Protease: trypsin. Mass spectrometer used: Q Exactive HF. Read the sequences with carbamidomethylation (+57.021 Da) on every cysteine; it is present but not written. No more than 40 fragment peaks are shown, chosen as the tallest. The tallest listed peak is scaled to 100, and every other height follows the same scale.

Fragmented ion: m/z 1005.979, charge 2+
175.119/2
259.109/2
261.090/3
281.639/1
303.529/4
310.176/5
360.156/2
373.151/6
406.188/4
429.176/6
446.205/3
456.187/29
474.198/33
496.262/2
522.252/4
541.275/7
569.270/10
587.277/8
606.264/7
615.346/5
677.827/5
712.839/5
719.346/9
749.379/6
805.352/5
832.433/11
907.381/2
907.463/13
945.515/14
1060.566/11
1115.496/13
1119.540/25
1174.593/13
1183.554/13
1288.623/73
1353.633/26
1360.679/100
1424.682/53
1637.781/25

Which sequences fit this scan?
[Gln->pyro-Glu]-QFNTIAGLM[Oxidation]EGTARPDYK - 0.99

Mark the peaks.
259.109: b2
310.176: y2
373.151: b3
446.205: a4
456.187: b4-H2O
474.198: b4
522.252: y4
569.270: b5-H2O
587.277: b5
712.839: y13²⁺
832.433: y7-H2O
907.463: y8
1119.540: y10-CH4SO
1183.554: y10
1353.633: y12
1360.679: y13-CH4SO
1424.682: y13
1637.781: b16-CH4SO
Probably co-isolated: MEVSNYNNDILLAEACR, 2+, precursor 1006.47. Ions: y1 175.119, b2 261.090, b3 360.156, y3 406.188, y5 606.264, y6 719.346, y8 945.515, y10 1174.593, y11 1288.623